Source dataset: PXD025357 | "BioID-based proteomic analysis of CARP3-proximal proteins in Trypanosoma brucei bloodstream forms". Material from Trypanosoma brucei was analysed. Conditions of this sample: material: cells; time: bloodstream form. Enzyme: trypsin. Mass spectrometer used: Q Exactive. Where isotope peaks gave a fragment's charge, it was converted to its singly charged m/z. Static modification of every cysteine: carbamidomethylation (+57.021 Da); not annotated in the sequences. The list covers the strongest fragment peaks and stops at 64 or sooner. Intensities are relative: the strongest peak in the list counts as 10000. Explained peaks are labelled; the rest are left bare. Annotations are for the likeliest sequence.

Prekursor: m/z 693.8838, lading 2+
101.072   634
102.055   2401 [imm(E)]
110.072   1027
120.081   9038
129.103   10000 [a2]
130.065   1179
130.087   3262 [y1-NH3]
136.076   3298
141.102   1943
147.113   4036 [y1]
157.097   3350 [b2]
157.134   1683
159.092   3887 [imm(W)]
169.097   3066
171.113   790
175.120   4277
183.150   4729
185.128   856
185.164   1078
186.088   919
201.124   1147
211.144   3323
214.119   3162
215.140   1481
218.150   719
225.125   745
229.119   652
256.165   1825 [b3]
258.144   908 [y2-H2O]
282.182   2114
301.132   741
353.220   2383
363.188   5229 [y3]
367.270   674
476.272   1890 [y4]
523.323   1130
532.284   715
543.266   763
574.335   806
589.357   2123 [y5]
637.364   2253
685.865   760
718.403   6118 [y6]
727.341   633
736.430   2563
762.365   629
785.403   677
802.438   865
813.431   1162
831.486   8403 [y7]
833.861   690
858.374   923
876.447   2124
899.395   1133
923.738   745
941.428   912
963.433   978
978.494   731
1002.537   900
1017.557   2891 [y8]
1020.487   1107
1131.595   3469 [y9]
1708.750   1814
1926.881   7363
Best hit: GVVNWLELLSEK
Confidence: 99%
Calculated monoisotopic mass: 1385.7555 Da; Precursor mass error: -1.7 ppm; Intensity explained: 42%; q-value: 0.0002; Protein match: Uncharacterized protein (Tb06.3A7.700, Q585C7); Residues: 457-468; Measured neutral mass: 1385.753 Da